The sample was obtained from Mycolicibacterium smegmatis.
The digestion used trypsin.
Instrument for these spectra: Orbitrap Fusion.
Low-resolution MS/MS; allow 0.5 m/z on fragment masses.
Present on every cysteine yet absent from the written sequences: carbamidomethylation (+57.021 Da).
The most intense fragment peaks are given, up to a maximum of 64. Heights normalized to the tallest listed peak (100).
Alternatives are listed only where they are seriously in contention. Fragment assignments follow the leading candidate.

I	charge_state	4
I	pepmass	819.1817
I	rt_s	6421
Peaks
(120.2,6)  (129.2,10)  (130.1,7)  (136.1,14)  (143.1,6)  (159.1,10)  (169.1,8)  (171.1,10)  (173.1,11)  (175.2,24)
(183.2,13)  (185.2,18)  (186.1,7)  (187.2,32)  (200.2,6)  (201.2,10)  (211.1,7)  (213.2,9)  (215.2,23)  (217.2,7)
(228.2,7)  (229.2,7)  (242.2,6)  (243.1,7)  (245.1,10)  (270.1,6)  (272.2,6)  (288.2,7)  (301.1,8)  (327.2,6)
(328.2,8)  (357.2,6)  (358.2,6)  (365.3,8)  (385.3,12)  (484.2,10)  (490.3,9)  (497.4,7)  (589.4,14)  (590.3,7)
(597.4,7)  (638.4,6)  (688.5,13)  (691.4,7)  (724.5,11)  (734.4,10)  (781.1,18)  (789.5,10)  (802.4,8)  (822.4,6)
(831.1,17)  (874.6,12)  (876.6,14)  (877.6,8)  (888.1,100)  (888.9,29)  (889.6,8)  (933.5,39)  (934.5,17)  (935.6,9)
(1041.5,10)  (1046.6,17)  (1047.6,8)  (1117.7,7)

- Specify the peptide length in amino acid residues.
  33 residues in total.

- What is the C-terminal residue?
  R (arginine).

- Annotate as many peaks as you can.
  120.2: imm(F), 175.2: y1, 187.2: a2, 215.2: b2, 288.2: y2, 328.2: b3, 357.2: a4, 385.3: b4, 484.2: b5, 490.3: y4, 589.4: y5, 590.3: y5 M+1, 597.4: b6, 688.5: y6, 734.4: b7, 781.1: b24+++, 789.5: y7, 802.4: b16++, 831.1: b17++, 876.6: y8, 877.6: y8 M+1, 888.1: b18++, 933.5: y9, 934.5: y9 M+1, 1046.6: y10, 1047.6: y10 M+1, 1117.7: y11

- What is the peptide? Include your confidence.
  - DVLGVLHPGEHGSTFGGNPLATAIGSTVVAMLR (0.99)

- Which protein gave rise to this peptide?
  ornithine aminotransferase (MSMEI_1378, I7G3X8), residues 299 to 331; number of other genes with the same peptide: 1.

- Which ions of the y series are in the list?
  y1, y2, y4, y5, y6, y7, y8, y9, y10 and y11.

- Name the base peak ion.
  mz=888.1; ion=b18++; description=the first 18 residues (DVLGVLHPGEHGSTFGGN), charge 2+